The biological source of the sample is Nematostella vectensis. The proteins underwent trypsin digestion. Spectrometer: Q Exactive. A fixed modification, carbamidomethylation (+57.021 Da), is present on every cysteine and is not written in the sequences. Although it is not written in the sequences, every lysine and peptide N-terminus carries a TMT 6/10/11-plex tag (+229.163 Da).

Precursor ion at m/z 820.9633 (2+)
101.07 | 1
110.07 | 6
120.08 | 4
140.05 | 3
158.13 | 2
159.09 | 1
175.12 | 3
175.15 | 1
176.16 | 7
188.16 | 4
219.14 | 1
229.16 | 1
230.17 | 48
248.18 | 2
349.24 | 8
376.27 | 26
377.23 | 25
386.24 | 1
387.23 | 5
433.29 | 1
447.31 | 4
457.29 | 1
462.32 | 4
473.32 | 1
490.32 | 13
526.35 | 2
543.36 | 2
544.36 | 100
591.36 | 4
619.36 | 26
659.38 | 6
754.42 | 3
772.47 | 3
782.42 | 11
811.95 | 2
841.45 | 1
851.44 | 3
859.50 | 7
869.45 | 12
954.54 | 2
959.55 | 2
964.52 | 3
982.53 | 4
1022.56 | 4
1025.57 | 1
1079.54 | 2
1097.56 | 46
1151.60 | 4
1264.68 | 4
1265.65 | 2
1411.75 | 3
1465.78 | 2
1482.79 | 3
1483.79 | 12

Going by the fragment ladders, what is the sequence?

At charge 2+, a precursor m/z of 820.9633 gives a neutral mass of 1639.912 Da.

For the y series, read from the C-terminus and start from water plus a proton (19.018):
y1 376.27: +357.25 = K(+229.16)
y2 447.31: +71.04 = A
y3 544.36: +97.05 = P
y4 659.38: +115.02 = D
y5 772.47: +113.09 = L/I
y6 859.50: +87.03 = S
y7 1022.56: +163.06 = Y
y8 1151.60: +129.04 = E
y9 1264.68: +113.08 = L/I
Delta (MH+ - last y): 376.24 = F with the terminal +229.16

Here is the b series, read from the N-terminus and starting from a proton (1.007):
b1 377.23: +376.22 = F with the terminal +229.16
b2 490.32: +113.09 = L/I
b3 619.36: +129.04 = E
b4 782.42: +163.06 = Y
b5 869.45: +87.03 = S
b6 982.53: +113.08 = L/I
b7 1097.56: +115.03 = D
b9 1265.65: +168.09 = a gap that fits A + P (order open)
Step from the last b ion to MH+ less water: 357.26 = K(+229.16)

Sequence matched: FLEYSLDPAK (theoretical mass 1639.923 Da). These steps cannot tell L from I.

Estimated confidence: 99%
Annotated peaks: imm F (120.08) | whole tag (230.17) | a1 (349.24) | y1 (376.27) | b1 (377.23) | y2 (447.31) | a2 (462.32) | b2 (490.32) | y3-H2O (526.35) | y3 (544.36) | a3 (591.36) | b3 (619.36) | y4 (659.38) | a4 (754.42) | y5 (772.47) | b4 (782.42) | p-H2O++ (811.95) | a5 (841.45) | b5-H2O (851.44) | y6 (859.50) | b5 (869.45) | a6 (954.54) | b6-H2O (964.52) | b6 (982.53) | y7 (1022.56) | b7-H2O (1079.54) | b7 (1097.56) | y8 (1151.60) | y9 (1264.68) | b9 (1265.65)